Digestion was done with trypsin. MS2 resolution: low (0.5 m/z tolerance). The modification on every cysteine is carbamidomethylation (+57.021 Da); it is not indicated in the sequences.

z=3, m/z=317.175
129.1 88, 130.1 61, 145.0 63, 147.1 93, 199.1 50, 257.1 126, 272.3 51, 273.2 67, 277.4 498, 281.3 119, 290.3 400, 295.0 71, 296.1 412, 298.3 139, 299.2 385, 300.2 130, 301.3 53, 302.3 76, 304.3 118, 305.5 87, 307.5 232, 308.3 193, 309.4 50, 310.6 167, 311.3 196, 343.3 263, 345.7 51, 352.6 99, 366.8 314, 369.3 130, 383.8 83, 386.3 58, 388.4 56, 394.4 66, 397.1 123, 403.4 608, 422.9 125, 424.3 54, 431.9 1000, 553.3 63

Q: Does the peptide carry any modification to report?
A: No, none.

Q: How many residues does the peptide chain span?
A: A total of 9 residues.

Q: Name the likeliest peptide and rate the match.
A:
1) SGDHPIPVK (99%)

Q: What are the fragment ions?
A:
m/z 147.1: y1
m/z 343.3: y3
m/z 553.3: y5
m/z 277.4: y5++
m/z 345.7: y6++
m/z 403.4: y7++
m/z 431.9: y8++
m/z 145.0: b2
m/z 397.1: b4
m/z 199.1: b4++
m/z 304.3: b6++
m/z 352.6: b7++
m/z 129.1: y1-H2O
m/z 422.9: y8-H2O++
m/z 311.3: parent-H2O+++

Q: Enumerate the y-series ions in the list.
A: y1, y3, y5, y6, y7 and y8.

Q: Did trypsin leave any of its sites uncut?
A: No site was missed.